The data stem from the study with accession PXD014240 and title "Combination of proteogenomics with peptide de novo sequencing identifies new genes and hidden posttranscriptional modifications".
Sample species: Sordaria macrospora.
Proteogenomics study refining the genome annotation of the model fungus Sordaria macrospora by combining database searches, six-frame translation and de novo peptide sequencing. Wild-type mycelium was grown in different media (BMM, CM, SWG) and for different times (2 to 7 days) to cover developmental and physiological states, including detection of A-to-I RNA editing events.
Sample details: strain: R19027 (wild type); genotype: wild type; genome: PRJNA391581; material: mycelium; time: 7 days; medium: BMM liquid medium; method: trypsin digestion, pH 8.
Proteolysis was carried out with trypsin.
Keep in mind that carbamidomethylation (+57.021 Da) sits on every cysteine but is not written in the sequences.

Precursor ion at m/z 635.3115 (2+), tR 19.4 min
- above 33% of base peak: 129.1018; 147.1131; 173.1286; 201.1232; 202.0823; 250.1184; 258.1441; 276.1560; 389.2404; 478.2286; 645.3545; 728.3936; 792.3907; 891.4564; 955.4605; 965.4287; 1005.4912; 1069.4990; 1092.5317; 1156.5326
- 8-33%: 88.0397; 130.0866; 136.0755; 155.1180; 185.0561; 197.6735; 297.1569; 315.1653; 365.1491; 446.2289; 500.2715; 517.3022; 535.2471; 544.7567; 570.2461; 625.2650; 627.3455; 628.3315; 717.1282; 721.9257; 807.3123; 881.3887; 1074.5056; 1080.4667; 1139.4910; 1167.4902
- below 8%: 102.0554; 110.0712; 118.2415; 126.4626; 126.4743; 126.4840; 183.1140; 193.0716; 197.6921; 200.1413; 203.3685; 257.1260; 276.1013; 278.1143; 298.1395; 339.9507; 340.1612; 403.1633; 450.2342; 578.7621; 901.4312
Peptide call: ISNYM(ox)QQLEK (high, 99%)
Modified residues: oxidation on M5 | Cleavages seen: 9 of 9 | Protein: SCD domain-containing protein (SMACR_03947, A0A8S8ZYE5) | Species: Sordaria macrospora | Order not shown by the fragments: none
Peak labels: y1 +K (147.1131); y2 +E (276.1560); y3 +L (389.2404); y4 +Q (517.3022); y5 +Q (645.3545); y6 +M(ox) (792.3907); y7 +Y (955.4605); y8 +N (1069.4990); y8++ (535.2471); y9 +S (1156.5326); y9++ (578.7621); b2 +IS (201.1232); b3 +N (315.1653); b4 +Y (478.2286); b5 +M(ox) (625.2650); b7 +QQ (881.3887); y1-H2O (129.1018); y1-NH3 (130.0866); y2-H2O (258.1441); y4-NH3 (500.2715); y5-H2O (627.3455); y5-NH3 (628.3315); y6-CH4SO (728.3936); y7-CH4SO (891.4564); y9-CH4SO (1092.5317); y9-NH3 (1139.4910); b2-H2O (183.1140); b3-H2O (297.1569); b3-NH3 (298.1395); a2 (173.1286); a4 (450.2342); internal SN (202.0823); internal NY-CO (250.1184); internal QQ (257.1260); internal M(ox)Q (276.1013); internal NY (278.1143); imm. E (102.0554); imm. Y (136.0755)